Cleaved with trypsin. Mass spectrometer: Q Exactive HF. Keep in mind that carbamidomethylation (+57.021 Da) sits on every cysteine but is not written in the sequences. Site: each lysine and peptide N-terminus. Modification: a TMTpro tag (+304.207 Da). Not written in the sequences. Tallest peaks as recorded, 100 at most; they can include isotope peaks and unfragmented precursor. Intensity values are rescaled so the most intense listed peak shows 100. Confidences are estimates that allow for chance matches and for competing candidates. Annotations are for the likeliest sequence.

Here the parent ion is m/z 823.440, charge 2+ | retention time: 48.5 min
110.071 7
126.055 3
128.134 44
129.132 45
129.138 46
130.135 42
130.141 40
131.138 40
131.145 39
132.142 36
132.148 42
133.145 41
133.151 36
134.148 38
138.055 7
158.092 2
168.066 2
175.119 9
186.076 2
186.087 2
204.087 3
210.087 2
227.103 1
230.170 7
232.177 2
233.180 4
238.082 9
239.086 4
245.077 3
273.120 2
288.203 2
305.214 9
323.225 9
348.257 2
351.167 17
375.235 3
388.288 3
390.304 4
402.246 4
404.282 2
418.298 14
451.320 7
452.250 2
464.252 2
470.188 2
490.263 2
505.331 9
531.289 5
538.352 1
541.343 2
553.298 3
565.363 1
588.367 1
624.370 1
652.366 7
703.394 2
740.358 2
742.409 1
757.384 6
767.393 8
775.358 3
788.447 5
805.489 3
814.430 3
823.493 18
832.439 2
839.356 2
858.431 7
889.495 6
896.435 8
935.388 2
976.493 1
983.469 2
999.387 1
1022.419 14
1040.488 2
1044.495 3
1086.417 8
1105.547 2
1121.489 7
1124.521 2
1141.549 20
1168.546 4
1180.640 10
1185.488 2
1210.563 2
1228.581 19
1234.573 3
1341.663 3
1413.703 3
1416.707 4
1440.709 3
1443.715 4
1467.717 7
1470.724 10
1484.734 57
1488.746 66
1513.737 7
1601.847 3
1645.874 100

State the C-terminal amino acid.
The residue is arginine (R).

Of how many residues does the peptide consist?
Its length is 12 residues.

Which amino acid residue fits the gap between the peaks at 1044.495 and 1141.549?
Gap 97.054: proline (P), residue mass 97.053.

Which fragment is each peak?
175.119 (y(1)) | 288.203 (y(2)) | 402.246 (y(3)) | 531.289 (y(4)) | 757.384 (y(6)) | 858.431 (y(7)) | 1044.495 (y(9)) | 1141.549 (y(10)) | 1228.581 (y(11)) | 418.298 (b(1)) | 505.331 (b(2)) | 788.447 (b(5)) | 889.495 (b(6)) | 158.092 (y(1)-NH3) | 740.358 (y(6)-NH3) | 1124.521 (y(10)-NH3) | 1210.563 (y(11)-H2O) | 390.304 (a(1)) | 814.430 (precursor-H2O^2+) | 1645.874 (precursor) | 470.188 (int. PEEN) | 305.214 (tag ion) | 128.134 (reporter ion) | 129.132 (reporter ion) | 129.138 (reporter ion) | 130.135 (reporter ion) | 130.141 (reporter ion) | 131.138 (reporter ion) | 131.145 (reporter ion) | 132.142 (reporter ion) | 132.148 (reporter ion) | 133.145 (reporter ion) | 133.151 (reporter ion) | 134.148 (reporter ion)

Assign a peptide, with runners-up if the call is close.
LSPGETPEENLR
Probability: 0.99
Looks chimeric with: M(ox)TVDESGQLVSCSM(ox)DDTVR (3+, m/z 822.71): 375.235 (y(3)) | 490.263 (y(4)) | 553.298 (b(2)) | 652.366 (b(3)) | 767.393 (b(4)) | 839.356 (y(7)) | 896.435 (b(5)) | 983.469 (b(6)) | 999.387 (y(8)) | 1040.488 (b(7)) | 1086.417 (y(9)) | 1168.546 (b(8)) | 1185.488 (y(10))